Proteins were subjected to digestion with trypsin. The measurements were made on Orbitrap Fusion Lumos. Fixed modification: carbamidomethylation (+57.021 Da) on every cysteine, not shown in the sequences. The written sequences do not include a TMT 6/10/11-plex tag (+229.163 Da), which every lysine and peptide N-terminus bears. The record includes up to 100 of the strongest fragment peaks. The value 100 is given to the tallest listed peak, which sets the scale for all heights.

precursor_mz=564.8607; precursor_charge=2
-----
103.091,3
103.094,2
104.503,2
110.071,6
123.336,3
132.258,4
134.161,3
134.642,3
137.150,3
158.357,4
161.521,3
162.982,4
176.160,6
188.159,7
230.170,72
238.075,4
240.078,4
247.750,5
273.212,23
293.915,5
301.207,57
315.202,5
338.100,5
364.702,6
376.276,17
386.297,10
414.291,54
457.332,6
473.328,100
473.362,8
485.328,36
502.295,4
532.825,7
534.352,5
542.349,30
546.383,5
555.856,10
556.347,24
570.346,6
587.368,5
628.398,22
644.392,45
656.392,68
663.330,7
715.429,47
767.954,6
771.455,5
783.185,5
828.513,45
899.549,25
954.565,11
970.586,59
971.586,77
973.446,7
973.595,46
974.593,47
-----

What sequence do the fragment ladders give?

With a charge of 2+, the precursor at m/z 564.8607 amounts to 1127.707 Da as a neutral molecule.

With water plus a proton (19.018) as the starting point, the y ladder from the C-terminus reads:
y1 376.276: +357.258 = K(+229.16)
y2 473.328: +97.052 = P
y3 587.368: +114.040 = N
y4 644.392: +57.024 = G
y5 715.429: +71.037 = A
y6 828.513: +113.084 = L/I
Difference between MH+ and the last y ion: 300.20 = A with the terminal +229.16

b ions read from the N-terminal end; the starting point is a proton (1.007):
b1 301.207: +300.200 = A with the terminal +229.16
b2 414.291: +113.084 = L/I
b3 485.328: +71.037 = A
b4 542.349: +57.021 = G
b5 656.392: +114.043 = N
Between the last b ion and the whole peptide (MH+ - H2O): 454.31 = perhaps K(+229.16) + P (order unknown)

ALAGNPK, calculated mass 1127.707 Da, is the peptide that was matched. The mass differences alone cannot distinguish L from I.

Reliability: 99%
Fragment assignments: 473.328 = y2+ | 230.170 = cleaved tag | 656.392 = b5+ | 301.207 = b1+ | 414.291 = b2+ | 715.429 = y5+ | 828.513 = y6+ | 644.392 = y4+ | 485.328 = b3+ | 542.349 = b4+ | 556.347 = parent-NH3++ | 273.212 = a1+ | 628.398 = a5+ | 376.276 = y1+ | 386.297 = a2+ | 555.856 = parent-H2O++ | 570.346 = y3-NH3+ | 457.332 = a3+ | 587.368 = y3+